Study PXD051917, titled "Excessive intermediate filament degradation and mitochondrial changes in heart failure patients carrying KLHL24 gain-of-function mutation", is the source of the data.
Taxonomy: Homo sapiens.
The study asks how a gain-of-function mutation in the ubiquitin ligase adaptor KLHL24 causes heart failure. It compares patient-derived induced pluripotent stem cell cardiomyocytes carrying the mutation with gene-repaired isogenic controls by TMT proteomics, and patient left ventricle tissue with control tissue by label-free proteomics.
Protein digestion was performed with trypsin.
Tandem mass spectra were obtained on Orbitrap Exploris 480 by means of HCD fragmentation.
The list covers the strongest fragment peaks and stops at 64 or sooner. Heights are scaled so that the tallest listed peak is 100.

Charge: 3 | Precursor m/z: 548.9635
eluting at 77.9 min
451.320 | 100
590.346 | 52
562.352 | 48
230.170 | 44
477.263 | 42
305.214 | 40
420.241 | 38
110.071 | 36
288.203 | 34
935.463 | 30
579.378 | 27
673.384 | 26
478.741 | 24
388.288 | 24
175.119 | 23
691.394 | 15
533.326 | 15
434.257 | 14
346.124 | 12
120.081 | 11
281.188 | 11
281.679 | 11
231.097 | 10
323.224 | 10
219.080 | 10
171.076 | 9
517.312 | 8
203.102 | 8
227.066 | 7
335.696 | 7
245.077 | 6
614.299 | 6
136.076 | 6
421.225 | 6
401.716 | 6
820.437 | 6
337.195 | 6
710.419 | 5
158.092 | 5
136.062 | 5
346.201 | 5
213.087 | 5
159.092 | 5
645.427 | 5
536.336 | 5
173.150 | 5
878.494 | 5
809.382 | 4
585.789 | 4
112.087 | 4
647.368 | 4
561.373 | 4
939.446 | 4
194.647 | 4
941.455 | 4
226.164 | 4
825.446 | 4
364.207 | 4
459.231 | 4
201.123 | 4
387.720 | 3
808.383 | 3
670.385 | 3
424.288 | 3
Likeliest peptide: (+304.21)-N(+0.98)GLTEDMQK(+304.21) [99%]
Theoretical neutral mass: 1643.8686 Da
Precursor mass error: +0.1 ppm
Explained intensity: 55%
Bond coverage: 8 of 8
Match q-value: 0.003
Protein's organism: Homo sapiens
Labelled peaks: [(203.102, "internal TE-CO"), (213.087, "internal TE-H2O"), (226.164, "y1++"), (227.066, "internal ED-H2O"), (231.097, "internal TE"), (245.077, "internal ED"), (281.679, "y2-NH3++"), (305.214, "whole tag"), (346.124, "internal TED"), (420.241, "b1"), (451.320, "y1"), (477.263, "b2"), (562.352, "a3"), (579.378, "y2"), (590.346, "b3"), (673.384, "b4-H2O"), (691.394, "b4"), (710.419, "y3"), (820.437, "b5"), (825.446, "y4"), (935.463, "b6")]